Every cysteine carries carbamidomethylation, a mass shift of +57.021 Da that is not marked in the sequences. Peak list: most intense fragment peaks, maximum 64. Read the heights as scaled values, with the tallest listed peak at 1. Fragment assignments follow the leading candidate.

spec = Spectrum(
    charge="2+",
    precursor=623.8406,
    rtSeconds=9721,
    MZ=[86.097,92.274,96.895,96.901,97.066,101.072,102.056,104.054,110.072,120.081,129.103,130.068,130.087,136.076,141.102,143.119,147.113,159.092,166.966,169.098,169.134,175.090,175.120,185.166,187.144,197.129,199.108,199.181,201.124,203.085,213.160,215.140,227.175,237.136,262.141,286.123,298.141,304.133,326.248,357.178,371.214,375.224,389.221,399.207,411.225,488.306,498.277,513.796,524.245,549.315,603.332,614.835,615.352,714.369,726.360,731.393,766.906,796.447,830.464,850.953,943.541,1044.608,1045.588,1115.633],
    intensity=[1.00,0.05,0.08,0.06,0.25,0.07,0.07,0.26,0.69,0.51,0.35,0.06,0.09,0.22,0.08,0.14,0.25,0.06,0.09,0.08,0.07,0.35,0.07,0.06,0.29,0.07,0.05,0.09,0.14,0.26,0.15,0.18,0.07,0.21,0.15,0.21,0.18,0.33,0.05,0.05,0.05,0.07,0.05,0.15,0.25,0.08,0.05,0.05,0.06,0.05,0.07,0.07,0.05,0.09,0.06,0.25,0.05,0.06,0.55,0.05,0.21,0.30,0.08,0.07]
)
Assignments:
147.11 y1
262.14 y2
375.22 y3
488.31 y4
603.33 y5
731.39 y6
830.46 y7
943.54 y8
1044.61 y9
1115.63 y10
203.09 b2
304.13 b3
129.10 y1-18
130.09 y1-17
714.37 y6-17
513.80 y9-18^2
549.32 y10-18^2
286.12 b3-18
399.21 b4-18
498.28 b5-18
175.09 a2
614.84 precursor-18^2
185.17 internal LV-28
187.14 internal TL-28
197.13 internal TL-18
199.18 internal IL-28
213.16 internal LV
215.14 internal TL
227.18 internal IL
357.18 internal QDI
86.10 immonium L/I
101.07 immonium Q
104.05 immonium M
Best candidate: MATLVQDILDK
ID confidence: confident
Bond coverage: 10 of 10; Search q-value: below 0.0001; Species: Mus musculus; Precursor neutral mass: 1245.667 Da; Order not shown by the fragments: none

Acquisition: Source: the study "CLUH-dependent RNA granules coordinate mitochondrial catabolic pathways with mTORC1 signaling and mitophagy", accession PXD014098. Origin (species): Mus musculus. The digesting enzyme was trypsin. Run on Q Exactive, fragmented with HCD.